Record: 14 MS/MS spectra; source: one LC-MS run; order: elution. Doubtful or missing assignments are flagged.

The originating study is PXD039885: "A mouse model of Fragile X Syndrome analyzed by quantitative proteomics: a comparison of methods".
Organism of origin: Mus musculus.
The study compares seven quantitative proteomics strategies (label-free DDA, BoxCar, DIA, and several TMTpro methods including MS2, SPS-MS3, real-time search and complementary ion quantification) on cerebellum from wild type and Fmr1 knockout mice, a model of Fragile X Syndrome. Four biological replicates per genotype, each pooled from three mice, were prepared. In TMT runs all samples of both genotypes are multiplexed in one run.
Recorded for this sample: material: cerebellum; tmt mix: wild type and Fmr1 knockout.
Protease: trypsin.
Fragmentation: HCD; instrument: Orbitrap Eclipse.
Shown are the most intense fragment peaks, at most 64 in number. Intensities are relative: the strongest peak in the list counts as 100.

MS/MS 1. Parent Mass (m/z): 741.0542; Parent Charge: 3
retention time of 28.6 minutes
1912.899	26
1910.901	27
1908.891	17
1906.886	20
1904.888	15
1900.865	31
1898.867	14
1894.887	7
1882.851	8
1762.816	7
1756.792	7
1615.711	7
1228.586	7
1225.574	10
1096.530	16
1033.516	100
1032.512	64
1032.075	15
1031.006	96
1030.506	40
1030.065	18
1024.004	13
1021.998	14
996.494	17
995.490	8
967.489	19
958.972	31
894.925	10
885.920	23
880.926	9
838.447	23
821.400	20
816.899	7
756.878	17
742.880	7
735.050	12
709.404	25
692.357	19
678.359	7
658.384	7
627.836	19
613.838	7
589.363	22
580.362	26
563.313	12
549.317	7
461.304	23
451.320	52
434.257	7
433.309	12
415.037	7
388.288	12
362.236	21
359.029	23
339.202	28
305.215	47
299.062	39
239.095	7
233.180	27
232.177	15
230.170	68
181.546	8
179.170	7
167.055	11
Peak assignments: y1 (451.320), y2 (580.362), y3 (709.404), y4 (838.447), y12 2+ (894.925), b1 (433.309), b9 2+ (692.357), b10 2+ (756.878), b11 2+ (821.400), b12 2+ (885.920), prec-H2O 3+ (735.050), intact tag (305.215)
Peptide call: (tmtpro)-KDYLEGC(cam)GREEEK(tmtpro) - possible, 55%; or K(tmtpro)DYLEGC(cam)GREEEK(tmtpro) - unlikely, 10%
These differ only in where the modification sits.

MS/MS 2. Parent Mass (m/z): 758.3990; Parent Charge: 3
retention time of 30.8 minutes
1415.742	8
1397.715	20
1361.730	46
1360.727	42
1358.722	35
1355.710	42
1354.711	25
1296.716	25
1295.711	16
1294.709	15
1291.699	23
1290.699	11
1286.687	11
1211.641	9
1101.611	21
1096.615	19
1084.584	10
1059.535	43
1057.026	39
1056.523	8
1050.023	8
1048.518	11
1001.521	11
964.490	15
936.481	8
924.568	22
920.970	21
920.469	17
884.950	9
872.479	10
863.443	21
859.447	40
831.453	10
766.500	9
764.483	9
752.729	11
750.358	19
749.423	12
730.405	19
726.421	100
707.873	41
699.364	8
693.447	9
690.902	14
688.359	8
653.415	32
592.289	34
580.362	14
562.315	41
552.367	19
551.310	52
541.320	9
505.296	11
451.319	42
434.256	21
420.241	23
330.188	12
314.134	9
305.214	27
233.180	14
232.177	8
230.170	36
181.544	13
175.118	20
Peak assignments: y1 (175.118), y11 (1101.611), y11 2+ (551.310), y14 2+ (707.873), y18 2+ (884.950), y19 2+ (920.469), b1 (434.256), b2 (505.296), b3 (562.315), b5 (730.405), b6 (859.447), y5-NH3 (541.320), y11-NH3 (1084.584), y14-NH3 (1397.715), y14-NH3 2+ (699.364), a6 (831.453), prec-NH3 3+ (752.729), PTD internal (314.134), intact tag (305.214), y19 2+ M+1 (920.970)
Peptide call: (tmtpro)-EAGPAEPTDSSGALQGGLRR - probable, 90%
Molecular formula: C88[13C]7H158N28[15N]2O34 | Cleavages seen: 7 of 19 | Species: Mus musculus

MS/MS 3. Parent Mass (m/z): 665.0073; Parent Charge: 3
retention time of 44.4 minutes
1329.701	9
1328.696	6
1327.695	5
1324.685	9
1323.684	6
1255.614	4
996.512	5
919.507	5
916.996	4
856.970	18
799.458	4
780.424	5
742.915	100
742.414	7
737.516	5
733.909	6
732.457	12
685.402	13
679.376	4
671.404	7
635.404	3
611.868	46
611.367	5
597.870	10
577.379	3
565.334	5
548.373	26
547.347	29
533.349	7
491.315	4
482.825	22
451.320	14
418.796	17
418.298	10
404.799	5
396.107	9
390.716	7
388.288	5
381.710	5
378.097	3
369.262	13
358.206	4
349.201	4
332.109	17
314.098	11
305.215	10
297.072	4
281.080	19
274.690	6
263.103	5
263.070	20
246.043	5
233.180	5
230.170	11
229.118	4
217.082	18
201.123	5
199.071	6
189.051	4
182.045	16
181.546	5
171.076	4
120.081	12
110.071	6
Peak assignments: y2 (281.080), y3 (396.107), b1 (737.516), b1 2+ (369.262), b2 2+ (418.796), b3 2+ (482.825), b4 2+ (547.347), b5 2+ (611.868), b6 2+ (685.402), b7 2+ (742.915), b8 2+ (799.458), b9 2+ (856.970), y2-CH4SO (217.082), y2-H2O (263.070), y3-CH4SO (332.109), y3-H2O (378.097), b7-H2O 2+ (733.909), DI-CO internal (201.123), DI internal (229.118), FD internal (263.103), immonium F (120.081), intact tag (305.215)
Peptide call: (tmtpro)-K(tmtpro)VQEEFDIDM(ox)D - confident, 99%
Molecular formula: C74[13C]14H139N15[15N]4O30S | Cleavages seen: 9 of 10

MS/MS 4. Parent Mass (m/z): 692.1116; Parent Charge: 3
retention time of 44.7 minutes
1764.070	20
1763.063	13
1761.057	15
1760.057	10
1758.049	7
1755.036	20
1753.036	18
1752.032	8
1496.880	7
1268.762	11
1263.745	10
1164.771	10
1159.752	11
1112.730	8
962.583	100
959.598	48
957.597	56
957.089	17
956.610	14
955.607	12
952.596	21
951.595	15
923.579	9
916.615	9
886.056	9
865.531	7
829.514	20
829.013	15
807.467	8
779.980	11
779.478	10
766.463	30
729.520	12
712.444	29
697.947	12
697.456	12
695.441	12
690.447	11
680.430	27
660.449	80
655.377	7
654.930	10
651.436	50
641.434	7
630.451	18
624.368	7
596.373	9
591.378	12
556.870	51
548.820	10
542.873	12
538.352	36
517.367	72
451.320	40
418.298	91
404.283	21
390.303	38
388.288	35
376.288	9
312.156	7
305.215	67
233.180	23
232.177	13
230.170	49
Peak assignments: y1 (451.320), y2 (538.352), y3 (651.436), y4 (766.463), y5 (865.531), y6 (962.583), y7 2+ (697.947), y8 2+ (779.478), y9 2+ (829.013), b1 (418.298), b2 (517.367), b3 (680.430), b4 (1112.730), b4 2+ (556.870), b6 2+ (654.930), b7 2+ (712.444), a1 (390.303), PVD internal (312.156), YK(tmtpro) internal (596.373), VYK(tmtpro) internal (695.441), intact tag (305.215), y8 2+ M+1 (779.980), y9 2+ M+1 (829.514)
Peptide call: (tmtpro)-IVYK(tmtpro)PVDLSK(tmtpro) - probable, 90%
Molecular formula: C79[13C]21H167N15[15N]6O24 | Cleavages seen: 9 of 9 | Species: Mus musculus

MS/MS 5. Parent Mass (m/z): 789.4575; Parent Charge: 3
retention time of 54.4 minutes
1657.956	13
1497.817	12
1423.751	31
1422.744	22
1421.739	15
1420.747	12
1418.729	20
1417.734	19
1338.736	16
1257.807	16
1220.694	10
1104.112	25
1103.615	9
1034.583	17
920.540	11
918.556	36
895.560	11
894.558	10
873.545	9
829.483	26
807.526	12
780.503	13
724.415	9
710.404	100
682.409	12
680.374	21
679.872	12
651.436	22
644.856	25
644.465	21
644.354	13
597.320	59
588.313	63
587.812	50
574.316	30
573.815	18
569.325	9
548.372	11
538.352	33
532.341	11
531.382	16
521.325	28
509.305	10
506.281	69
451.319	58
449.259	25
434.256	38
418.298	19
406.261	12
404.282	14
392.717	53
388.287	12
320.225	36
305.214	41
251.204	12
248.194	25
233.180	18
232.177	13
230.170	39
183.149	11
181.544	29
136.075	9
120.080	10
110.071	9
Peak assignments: no assignments
Peptide call: none found

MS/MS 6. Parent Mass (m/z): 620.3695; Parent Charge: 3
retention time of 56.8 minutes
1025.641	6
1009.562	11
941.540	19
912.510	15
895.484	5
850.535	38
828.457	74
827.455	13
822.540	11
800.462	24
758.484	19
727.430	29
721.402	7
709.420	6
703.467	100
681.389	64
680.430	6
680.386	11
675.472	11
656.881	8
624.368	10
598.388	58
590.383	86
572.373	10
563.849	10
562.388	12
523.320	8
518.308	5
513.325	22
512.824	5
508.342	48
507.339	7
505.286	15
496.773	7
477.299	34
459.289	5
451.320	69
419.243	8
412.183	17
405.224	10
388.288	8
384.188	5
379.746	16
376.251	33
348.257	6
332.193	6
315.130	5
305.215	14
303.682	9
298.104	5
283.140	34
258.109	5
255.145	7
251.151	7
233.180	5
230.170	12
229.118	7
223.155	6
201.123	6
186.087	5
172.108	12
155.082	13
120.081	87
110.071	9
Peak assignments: y1 (451.320), y2 (598.388), y3 (727.430), y5 (912.510), y6 (1009.562), y6 2+ (505.286), b1 (376.251), b2 (477.299), b3 (590.383), b4 (703.467), b5 (850.535), y3-H2O (709.420), y4-H2O 2+ (419.243), y5-NH3 (895.484), y6-NH3 2+ (496.773), b2-H2O (459.289), b3-H2O (572.373), a1 (348.257), a3 (562.388), a4 (675.472), a5 (822.540), PG internal (155.082), GQ internal (186.087), QE internal (258.109), PGQ internal (283.140), GQE internal (315.130), PGQE internal (412.183), immonium F (120.081), intact tag (305.215)
Peptide call: (tmtpro)-ATLLFPGQEFK(tmtpro) - confident, 99%
Molecular formula: C76[13C]14H141N15[15N]4O22 | Cleavages seen: 9 of 10 | Species: Mus musculus

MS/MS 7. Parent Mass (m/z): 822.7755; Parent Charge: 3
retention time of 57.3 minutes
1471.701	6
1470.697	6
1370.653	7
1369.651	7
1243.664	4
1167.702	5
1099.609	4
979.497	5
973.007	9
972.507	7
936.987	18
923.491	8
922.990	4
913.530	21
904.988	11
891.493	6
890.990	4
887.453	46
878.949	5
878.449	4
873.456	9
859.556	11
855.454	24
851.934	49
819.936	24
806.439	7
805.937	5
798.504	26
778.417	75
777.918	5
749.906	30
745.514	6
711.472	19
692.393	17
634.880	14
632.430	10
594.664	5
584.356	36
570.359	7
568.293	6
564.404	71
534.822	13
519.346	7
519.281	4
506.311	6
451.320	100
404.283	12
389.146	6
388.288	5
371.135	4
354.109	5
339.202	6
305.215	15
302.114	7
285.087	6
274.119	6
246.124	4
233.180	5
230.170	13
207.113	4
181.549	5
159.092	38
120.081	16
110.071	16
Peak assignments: y6 (878.449), y7 (979.497), y10 (1369.651), y11 (1470.697), b2 (519.346), b3 (632.430), b4 (745.514), b5 (859.556), y3-NH3 2+ (246.124), immonium H (110.071), immonium F (120.081), immonium W (159.092), intact tag (305.215), y10 M+1 (1370.653), y11 M+1 (1471.701)
Peptide call: (tmtpro)-TILLNHTFNETQIEWFR - likely, 75%

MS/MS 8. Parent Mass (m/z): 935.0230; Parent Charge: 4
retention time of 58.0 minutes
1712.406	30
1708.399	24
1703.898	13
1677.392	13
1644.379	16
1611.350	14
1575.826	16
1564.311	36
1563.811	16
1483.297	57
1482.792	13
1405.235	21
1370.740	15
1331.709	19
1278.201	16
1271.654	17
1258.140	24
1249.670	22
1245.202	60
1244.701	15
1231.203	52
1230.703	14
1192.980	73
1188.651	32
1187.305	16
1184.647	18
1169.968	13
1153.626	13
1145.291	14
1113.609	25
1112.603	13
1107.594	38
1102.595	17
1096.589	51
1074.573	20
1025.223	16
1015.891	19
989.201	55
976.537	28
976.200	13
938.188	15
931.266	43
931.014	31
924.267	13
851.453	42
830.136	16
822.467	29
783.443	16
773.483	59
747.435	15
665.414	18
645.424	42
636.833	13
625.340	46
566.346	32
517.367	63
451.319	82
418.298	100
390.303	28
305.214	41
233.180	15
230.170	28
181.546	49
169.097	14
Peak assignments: no assignments
Peptide call: no peptide assigned

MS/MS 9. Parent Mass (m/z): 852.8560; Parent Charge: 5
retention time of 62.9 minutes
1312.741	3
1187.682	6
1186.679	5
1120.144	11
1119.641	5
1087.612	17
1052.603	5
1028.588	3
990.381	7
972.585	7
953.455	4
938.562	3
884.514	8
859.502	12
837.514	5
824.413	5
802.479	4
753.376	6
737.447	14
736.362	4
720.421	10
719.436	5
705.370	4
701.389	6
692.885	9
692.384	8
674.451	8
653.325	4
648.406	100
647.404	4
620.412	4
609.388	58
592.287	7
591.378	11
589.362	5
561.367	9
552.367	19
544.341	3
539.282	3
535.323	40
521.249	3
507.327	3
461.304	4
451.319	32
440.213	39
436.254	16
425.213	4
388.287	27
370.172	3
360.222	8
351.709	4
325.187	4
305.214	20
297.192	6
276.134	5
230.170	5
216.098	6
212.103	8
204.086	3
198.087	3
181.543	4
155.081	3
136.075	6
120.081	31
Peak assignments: y1 (451.319), y2 (552.367), y3 (609.388), y4 (737.447), y5 (884.514), b1 (436.254), b2 (535.323), b3 (648.406), b5 (802.479), b6 (859.502), b7 (972.585), b8 (1087.612), b9 (1186.679), b15 2+ (1119.641), y3-H2O (591.378), y4-H2O (719.436), y4-NH3 (720.421), y4-H2O 2+ (360.222), y15-H2O 2+ (953.455), a2 (507.327), a3 (620.412), PG internal (155.081), NT-H2O internal (198.087), PGG internal (212.103), NT internal (216.098), FQ internal (276.134), IPGG internal (325.187), PSQG internal (370.172), PGGID internal (440.213), PGGIDV internal (539.282), QK(tmtpro) internal (561.367), LQK(tmtpro) internal (674.451), YLQK(tmtpro) internal (837.514), immonium F (120.081), immonium Y (136.075), intact tag (305.214), b15 2+ M+1 (1120.144), b9 M+1 (1187.682)
Peptide call: (tmtpro)-MVIPGGIDVNTYLQK(tmtpro)PSQGMTSADDFFQGTK(tmtpro) via the M+2 peak - probable, 90%
Molecular formula: C171[13C]21H304N40[15N]6O57S2 | Cleavages seen: 14 of 30 | Species: Mus musculus

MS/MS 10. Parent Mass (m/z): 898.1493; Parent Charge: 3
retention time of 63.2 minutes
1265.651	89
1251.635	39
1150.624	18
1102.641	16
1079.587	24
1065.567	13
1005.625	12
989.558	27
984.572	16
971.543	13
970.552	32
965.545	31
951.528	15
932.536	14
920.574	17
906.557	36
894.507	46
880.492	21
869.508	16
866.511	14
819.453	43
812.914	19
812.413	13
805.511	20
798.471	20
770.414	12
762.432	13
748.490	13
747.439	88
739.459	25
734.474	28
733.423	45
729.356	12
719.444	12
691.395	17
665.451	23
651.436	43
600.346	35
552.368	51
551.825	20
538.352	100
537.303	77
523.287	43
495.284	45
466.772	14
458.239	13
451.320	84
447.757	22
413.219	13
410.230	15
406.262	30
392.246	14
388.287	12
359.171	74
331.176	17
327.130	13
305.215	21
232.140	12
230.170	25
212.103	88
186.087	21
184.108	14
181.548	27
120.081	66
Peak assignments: y1 (451.320), y2 (538.352), y3 (651.436), y4 (798.471), y5 (869.508), y6 (970.552), b1 (406.262), b2 (537.303), b4 (747.439), b5 (894.507), b6 (965.545), b7 (1079.587), b8 (1150.624), b9 (1265.651), y4-CH4SO (734.474), y5-CH4SO (805.511), y6-CH4SO (906.557), y7-CH4SO (1005.625), a4 (719.444), a5 (866.511), PN-CO internal (184.108), AN internal (186.087), PN internal (212.103), DPN internal (327.130), PNF internal (359.171), PNFV internal (458.239), immonium F (120.081), intact tag (305.215)
Peptide call: (tmtpro)-TMPLFANADPNFVTAM(ox)LSK(tmtpro) - confident, 99%
Molecular formula: C109[13C]14H196N24[15N]4O34S2 | Cleavages seen: 14 of 18 | Species: Mus musculus

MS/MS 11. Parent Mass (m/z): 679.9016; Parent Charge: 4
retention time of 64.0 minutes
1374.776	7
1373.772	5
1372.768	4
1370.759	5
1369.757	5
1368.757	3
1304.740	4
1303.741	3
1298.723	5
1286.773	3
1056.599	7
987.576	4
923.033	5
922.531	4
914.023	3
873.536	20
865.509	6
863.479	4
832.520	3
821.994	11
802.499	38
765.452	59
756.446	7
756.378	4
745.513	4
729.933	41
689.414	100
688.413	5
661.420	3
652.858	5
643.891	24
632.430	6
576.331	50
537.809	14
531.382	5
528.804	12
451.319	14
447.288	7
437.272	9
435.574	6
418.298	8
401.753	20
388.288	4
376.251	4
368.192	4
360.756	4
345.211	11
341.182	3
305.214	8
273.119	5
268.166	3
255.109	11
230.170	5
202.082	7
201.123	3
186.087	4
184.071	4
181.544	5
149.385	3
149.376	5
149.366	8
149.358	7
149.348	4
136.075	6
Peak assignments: y1 (451.319), y3 2+ (360.756), y9 (1286.773), y9 2+ (643.891), y11 2+ (729.933), y12 2+ (765.452), y13 2+ (821.994), y14 2+ (865.509), y15 2+ (922.531), b1 (376.251), b2 (447.288), b3 (576.331), b4 (689.414), b5 (802.499), b6 (873.536), b7 (987.576), y4-NH3 (832.520), y12-H2O 2+ (756.446), y15-NH3 2+ (914.023), b8-H2O (1056.599), a4 (661.420), NS-H2O internal (184.071), AN internal (186.087), SL internal (201.123), NS internal (202.082), ANS-H2O internal (255.109), ANS internal (273.119), intact tag (305.214), y15 2+ M+1 (923.033)
Peptide call: (tmtpro)-AAELIANSLATAGD(-h2o)GLIELRK(tmtpro) - likely, 80%

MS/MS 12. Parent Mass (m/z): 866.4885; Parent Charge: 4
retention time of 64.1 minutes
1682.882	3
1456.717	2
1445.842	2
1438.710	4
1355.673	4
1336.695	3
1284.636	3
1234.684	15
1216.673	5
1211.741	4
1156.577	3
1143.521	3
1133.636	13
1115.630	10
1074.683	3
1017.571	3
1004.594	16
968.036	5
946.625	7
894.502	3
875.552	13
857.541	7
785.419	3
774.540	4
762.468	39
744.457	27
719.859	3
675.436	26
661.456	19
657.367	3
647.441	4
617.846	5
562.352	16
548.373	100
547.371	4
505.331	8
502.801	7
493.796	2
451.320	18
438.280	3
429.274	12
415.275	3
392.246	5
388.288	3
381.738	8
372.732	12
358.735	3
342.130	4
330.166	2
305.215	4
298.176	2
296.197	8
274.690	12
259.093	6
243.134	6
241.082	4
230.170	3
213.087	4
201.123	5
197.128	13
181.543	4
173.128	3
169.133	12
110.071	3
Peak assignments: y1 (451.320), y2 (548.373), y2 2+ (274.690), y3 (661.456), y4 (774.540), b1 (392.246), b2 (505.331), b3 (562.352), b4 (675.436), a4 (647.441), PSL internal (298.176), intact tag (305.215)
Peptide call: (tmtpro)-SLGLTGYDFFWIVPSLVSGNTELIPK(tmtpro) via the M+1 peak - probable, 90%
Molecular formula: C152[13C]14H255N31[15N]4O44 | Cleavages seen: 8 of 25 | Species: Mus musculus

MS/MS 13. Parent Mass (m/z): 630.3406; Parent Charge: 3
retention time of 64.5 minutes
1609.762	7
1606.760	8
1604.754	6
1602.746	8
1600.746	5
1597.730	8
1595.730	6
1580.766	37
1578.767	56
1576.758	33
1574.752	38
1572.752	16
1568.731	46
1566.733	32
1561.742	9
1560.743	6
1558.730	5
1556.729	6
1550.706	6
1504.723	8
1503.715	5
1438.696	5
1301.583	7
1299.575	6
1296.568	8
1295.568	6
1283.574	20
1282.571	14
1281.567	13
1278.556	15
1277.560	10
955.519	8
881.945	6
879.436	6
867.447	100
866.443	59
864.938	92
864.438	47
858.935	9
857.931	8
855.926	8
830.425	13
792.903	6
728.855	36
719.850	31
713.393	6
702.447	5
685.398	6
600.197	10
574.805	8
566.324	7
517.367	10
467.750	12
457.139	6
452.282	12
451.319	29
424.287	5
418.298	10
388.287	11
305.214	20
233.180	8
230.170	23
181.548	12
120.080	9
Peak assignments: no assignments
Peptide call: no reliable match

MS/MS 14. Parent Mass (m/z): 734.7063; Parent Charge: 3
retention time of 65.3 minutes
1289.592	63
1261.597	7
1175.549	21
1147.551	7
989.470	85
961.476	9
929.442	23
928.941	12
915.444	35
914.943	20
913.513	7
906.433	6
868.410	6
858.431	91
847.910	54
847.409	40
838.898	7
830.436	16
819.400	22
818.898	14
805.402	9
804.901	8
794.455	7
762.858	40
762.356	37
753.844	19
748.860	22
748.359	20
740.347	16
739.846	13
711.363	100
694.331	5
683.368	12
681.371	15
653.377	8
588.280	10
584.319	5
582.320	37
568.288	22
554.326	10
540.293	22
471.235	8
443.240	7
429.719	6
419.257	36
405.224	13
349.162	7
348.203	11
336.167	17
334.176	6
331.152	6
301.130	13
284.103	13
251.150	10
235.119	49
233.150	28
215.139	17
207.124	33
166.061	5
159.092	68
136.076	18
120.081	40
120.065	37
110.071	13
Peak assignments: y1 (120.065), y2 (233.150), y8 (913.513), b1 (419.257), b2 (582.320), b3 (711.363), b4 (858.431), b5 (989.470), b6 (1175.549), b7 (1289.592), b9 2+ (762.356), b10 2+ (818.898), b11 2+ (847.409), b12 2+ (928.941), y2-H2O (215.139), b3-NH3 (694.331), b9-NH3 2+ (753.844), b11-NH3 2+ (838.898), a2 (554.326), a3 (683.368), a4 (830.436), a5 (961.476), a6 (1147.551), a7 (1261.597), PH-CO internal (207.124), PH internal (235.119), HL internal (251.150), WN internal (301.130), LGY internal (334.176), PHL internal (348.203), NPH internal (349.162), PHLG internal (405.224), HLGY internal (471.235), PHLGY internal (568.288), PHLGYI internal (681.371), immonium H (110.071), immonium F (120.081), immonium Y (136.076), immonium W (159.092), b9 2+ M+1 (762.858), b10 2+ M+1 (819.400), b11 2+ M+1 (847.910), b12 2+ M+1 (929.442)
Peptide call: (tmtpro)-NYEFMWNPHLGYILT - confident, 99%
Molecular formula: C99[13C]7H149N21[15N]2O26S | Cleavages seen: 13 of 14 | Species: Mus musculus